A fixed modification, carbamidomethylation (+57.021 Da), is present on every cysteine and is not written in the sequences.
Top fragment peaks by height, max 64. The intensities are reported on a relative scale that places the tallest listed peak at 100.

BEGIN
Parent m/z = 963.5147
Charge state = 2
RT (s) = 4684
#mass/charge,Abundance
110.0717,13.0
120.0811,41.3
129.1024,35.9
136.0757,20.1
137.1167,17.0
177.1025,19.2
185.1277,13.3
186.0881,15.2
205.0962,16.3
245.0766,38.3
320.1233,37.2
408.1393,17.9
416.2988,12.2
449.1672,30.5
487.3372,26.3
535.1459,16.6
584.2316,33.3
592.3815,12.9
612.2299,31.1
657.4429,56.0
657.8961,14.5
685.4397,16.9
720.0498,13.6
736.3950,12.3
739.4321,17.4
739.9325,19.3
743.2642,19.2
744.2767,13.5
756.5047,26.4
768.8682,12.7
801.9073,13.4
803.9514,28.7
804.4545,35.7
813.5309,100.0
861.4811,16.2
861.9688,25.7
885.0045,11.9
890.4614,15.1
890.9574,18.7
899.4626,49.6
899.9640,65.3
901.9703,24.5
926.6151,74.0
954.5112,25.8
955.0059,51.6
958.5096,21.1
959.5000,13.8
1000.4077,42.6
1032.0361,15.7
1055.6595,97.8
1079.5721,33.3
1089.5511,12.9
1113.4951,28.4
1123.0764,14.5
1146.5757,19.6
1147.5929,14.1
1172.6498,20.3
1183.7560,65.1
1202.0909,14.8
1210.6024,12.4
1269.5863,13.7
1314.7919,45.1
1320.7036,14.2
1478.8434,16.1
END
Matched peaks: y3 416.2988, y4 487.3372, y6 657.4429, y7 756.5047, y8 813.5309, y9 926.6151, y10 1055.6595, y11 1183.7560, y11++ 592.3815, y12 1314.7919, y12++ 657.8961, y13++ 739.4321, y14++ 803.9514, y15++ 861.4811, b2 205.0962, b3 320.1233, b4 449.1672, b5 612.2299, b6 743.2642, b8 1000.4077, b9 1113.4951, b11 1269.5863, b16++ 890.4614, y1-H2O 129.1024, a2 177.1025, a5 584.2316, precursor-H2O++ 954.5112, precursor-NH3++ 955.0059, int IA 185.1277, int DE 245.0766, int DEY 408.1393, imm. F 120.0811, imm. Y 136.0757, y13++ isotope 739.9325, y14++ isotope 804.4545, b16++ isotope 890.9574
Peptide call: GFDEYMKELGVGIALRK (prob. 99%)
Modified residues: none | Molecular formula: C87H140N22O25S | Theoretical neutral mass: 1925.0081 Da | Matched intensity: 69% | Cleavages seen: 13 of 16 | From protein: Fatty acid-binding protein 5 (FABP5, Q01469) | Taxon: Homo sapiens | Residues whose order the peaks leave open: G1-F2, G12-I13, L15-R16

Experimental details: Taxonomy: Homo sapiens. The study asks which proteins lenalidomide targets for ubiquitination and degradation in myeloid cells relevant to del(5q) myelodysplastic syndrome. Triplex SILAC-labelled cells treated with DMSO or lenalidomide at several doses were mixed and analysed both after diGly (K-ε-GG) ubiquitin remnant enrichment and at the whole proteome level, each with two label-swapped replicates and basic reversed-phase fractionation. Experimental condition: extract: whole proteome; method: triplex SILAC (light/medium/heavy), basic reversed-phase fractionation, Q Exactive; silac mix: light DMSO, medium lenalidomide 1 uM, heavy lenalidomide 10 uM; fraction: 02. The enzyme used for digestion was trypsin. The experiment used HCD for fragmentation.